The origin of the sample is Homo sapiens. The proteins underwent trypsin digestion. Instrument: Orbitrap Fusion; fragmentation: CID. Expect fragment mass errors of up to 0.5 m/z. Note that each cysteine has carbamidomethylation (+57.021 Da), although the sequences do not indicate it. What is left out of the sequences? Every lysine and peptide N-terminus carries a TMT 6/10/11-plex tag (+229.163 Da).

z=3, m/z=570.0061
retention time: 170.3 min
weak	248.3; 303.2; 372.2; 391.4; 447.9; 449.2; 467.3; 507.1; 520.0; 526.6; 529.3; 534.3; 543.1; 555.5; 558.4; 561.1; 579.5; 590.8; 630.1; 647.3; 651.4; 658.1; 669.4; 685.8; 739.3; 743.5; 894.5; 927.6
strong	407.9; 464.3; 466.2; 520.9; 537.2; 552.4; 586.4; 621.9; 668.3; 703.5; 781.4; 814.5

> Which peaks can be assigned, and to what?
- 466.2: y3
- 537.2: y4
- 668.3: y5
- 781.4: y6
- 391.4: y6^2+
- 894.5: y7
- 447.9: y7^2+
- 743.5: b5
- 814.5: b6
- 407.9: b6^2+
- 927.6: b7
- 464.3: b7^2+
- 520.9: b8^2+
- 586.4: b9^2+
- 621.9: b10^2+
- 703.5: b11^2+
- 303.2: y2 or a1
- 467.3: y3 13C
- 669.4: y5 13C

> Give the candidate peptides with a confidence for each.
TVSLLALIMAYQR (99%)

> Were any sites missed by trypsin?
No.